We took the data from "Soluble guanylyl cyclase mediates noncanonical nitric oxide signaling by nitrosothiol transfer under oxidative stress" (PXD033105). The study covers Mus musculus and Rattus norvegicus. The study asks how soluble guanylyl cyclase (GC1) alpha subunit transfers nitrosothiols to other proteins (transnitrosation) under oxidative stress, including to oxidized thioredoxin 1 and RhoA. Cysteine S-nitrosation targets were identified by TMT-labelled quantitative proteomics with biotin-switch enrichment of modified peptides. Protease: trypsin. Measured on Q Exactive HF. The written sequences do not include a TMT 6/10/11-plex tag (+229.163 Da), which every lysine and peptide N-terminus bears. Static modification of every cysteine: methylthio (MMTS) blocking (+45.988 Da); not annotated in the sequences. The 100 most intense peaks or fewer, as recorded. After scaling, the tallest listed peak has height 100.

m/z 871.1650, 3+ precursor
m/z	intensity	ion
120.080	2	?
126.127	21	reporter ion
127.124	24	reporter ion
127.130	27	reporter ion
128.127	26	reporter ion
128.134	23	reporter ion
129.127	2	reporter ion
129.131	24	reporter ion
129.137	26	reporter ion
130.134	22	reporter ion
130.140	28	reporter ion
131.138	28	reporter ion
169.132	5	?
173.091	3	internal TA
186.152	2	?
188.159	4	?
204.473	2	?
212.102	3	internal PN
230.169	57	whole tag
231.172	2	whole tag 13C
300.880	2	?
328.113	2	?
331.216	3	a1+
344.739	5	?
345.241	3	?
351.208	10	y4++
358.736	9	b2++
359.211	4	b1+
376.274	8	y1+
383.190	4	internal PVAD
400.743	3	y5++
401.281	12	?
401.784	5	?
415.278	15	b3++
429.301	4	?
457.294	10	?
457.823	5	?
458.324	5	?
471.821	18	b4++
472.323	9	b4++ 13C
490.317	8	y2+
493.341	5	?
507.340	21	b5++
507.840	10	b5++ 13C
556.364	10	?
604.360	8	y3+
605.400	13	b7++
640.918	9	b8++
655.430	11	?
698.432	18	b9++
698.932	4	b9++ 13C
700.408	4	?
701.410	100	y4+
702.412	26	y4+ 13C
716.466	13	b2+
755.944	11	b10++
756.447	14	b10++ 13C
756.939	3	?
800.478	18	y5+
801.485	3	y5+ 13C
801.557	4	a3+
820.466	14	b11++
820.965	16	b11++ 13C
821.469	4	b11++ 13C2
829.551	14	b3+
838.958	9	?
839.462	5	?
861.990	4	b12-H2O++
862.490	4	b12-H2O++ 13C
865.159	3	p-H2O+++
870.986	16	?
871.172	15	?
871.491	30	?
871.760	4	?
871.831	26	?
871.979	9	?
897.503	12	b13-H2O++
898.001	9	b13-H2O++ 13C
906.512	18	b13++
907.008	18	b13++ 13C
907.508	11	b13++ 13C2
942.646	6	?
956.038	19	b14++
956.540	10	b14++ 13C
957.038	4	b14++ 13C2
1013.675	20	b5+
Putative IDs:
1. EKLIAPVADDETAVPNNK, probability 99%
Elemental formula: C107[13C]12H198N25[15N]3O36
Monoisotopic mass: 2610.4837 Da
Backbone bonds with an ion: 15 of 17
Species: Rattus norvegicus
Precursor neutral mass: 2610.473 Da
Order not shown by the fragments: P6-V7, T12-A13